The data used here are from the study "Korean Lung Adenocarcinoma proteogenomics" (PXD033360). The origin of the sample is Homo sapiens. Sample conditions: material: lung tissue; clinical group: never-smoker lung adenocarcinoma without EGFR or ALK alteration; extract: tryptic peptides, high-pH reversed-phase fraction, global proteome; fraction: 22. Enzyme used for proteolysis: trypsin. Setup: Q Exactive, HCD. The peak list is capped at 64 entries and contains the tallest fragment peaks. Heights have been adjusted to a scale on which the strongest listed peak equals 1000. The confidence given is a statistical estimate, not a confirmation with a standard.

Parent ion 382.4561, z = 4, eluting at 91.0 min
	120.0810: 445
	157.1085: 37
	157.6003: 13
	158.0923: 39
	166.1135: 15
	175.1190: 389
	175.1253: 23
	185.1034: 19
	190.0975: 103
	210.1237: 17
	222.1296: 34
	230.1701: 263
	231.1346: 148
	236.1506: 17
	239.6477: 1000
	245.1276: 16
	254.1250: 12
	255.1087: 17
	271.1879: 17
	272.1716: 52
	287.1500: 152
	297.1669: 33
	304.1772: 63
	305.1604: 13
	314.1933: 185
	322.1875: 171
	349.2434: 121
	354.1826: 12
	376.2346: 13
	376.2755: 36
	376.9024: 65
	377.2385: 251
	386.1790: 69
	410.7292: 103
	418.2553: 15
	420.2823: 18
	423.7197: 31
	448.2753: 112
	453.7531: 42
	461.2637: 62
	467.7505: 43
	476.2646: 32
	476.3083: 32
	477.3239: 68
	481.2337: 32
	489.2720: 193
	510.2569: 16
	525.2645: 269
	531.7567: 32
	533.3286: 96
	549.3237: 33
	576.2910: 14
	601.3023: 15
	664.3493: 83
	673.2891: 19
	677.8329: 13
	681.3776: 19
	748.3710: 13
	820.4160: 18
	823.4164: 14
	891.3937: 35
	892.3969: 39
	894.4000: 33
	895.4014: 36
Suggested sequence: [TMT6plex]-FATDRNDFRR - 99%
Theoretical neutral mass: 1525.7953 Da | Mass error: +0.0 ppm | Explained intensity: 71% | Bonds covered: 9 of 9 | Protein: Mitochondrial import receptor subunit TOM6 homolog (TOMM6, Q96B49) | Residues: 34-43 | Stretches of unproven order: none
Ion assignments:
	120.0810: 445 <imm F>
	157.1085: 37 <y1-H2O>
	157.6003: 13 <y2-NH3++>
	158.0923: 39 <y1-NH3>
	166.1135: 15 <y2++>
	175.1190: 389 <y1>
	175.1253: 23 <?>
	185.1034: 19 <?>
	190.0975: 103 <?>
	210.1237: 17 <?>
	222.1296: 34 <?>
	230.1701: 263 <intact tag>
	231.1346: 148 <y3-NH3++>
	236.1506: 17 <?>
	239.6477: 1000 <y3++>
	245.1276: 16 <?>
	254.1250: 12 <?>
	255.1087: 17 <?>
	271.1879: 17 <?>
	272.1716: 52 <?>
	287.1500: 152 <?>
	297.1669: 33 <?>
	304.1772: 63 <FR internal>
	305.1604: 13 <?>
	314.1933: 185 <y2-NH3>
	322.1875: 171 <?>
	349.2434: 121 <a1>
	354.1826: 12 <y5++>
	376.2346: 13 <?>
	376.2755: 36 <?>
	376.9024: 65 <?>
	377.2385: 251 <b1>
	386.1790: 69 <DRN internal>
	410.7292: 103 <b5++>
	418.2553: 15 <?>
	420.2823: 18 <a2>
	423.7197: 31 <y6-NH3++>
	448.2753: 112 <b2>
	453.7531: 42 <?>
	461.2637: 62 <y3-NH3>
	467.7505: 43 <b6++>
	476.2646: 32 <?>
	476.3083: 32 <?>
	477.3239: 68 <?>
	481.2337: 32 <y7-NH3++>
	489.2720: 193 <?>
	510.2569: 16 <?>
	525.2645: 269 <b7++>
	531.7567: 32 <y8-NH3++>
	533.3286: 96 <?>
	549.3237: 33 <b3>
	576.2910: 14 <y4-NH3>
	601.3023: 15 <?>
	664.3493: 83 <b4>
	673.2891: 19 <?>
	677.8329: 13 <?>
	681.3776: 19 <?>
	748.3710: 13 <?>
	820.4160: 18 <?>
	823.4164: 14 <?>
	891.3937: 35 <?>
	892.3969: 39 <?>
	894.4000: 33 <?>
	895.4014: 36 <?>